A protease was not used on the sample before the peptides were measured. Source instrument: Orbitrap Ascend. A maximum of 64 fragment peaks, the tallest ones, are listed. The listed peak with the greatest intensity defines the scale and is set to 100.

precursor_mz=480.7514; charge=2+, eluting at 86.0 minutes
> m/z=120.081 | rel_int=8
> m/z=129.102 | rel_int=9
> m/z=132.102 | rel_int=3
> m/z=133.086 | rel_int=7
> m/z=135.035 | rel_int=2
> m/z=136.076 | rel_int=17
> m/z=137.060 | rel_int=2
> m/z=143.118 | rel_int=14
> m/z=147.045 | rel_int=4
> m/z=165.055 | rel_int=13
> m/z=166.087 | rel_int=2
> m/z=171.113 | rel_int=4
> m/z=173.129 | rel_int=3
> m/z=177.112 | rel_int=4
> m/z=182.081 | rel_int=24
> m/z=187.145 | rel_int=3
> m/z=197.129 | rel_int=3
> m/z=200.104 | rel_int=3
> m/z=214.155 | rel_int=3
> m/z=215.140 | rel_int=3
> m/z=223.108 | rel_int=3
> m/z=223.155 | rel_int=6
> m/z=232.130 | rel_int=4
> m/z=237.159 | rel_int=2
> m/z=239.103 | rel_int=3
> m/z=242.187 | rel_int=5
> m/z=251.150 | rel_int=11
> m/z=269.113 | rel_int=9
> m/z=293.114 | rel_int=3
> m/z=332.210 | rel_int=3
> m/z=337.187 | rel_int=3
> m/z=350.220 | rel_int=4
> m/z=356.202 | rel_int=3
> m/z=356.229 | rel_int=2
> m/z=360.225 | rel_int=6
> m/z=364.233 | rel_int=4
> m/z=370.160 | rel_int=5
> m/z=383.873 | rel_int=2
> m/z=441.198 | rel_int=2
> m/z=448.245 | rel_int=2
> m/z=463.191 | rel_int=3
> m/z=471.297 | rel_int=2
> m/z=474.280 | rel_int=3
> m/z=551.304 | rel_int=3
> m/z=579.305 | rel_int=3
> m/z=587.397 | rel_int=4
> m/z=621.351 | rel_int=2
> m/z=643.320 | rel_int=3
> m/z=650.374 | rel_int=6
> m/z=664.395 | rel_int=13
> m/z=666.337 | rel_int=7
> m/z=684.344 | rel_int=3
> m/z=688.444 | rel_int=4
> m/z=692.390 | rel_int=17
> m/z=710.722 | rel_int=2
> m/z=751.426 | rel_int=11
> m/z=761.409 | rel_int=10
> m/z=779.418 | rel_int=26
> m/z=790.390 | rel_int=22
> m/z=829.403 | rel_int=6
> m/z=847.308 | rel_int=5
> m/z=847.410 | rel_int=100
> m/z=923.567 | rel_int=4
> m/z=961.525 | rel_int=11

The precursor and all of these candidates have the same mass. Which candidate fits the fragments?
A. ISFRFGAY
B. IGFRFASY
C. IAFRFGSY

Answer: B
b and y ions matched to peaks: 3 for A, 10 for B and 5 for C.

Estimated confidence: 0.99
Fragment assignments: 120.081 [imm F], 136.076 [imm Y], 143.118 [a_2], 171.113 [b_2], 182.081 [y_1], 269.113 [y_2], 474.280 [b_4], 621.351 [b_5], 643.320 [y_5], 664.395 [a_6], 692.390 [b_6], 751.426 [a_7], 761.409 [b_7-H2O], 779.418 [b_7], 790.390 [y_6], 829.403 [y_7-H2O], 847.410 [y_7]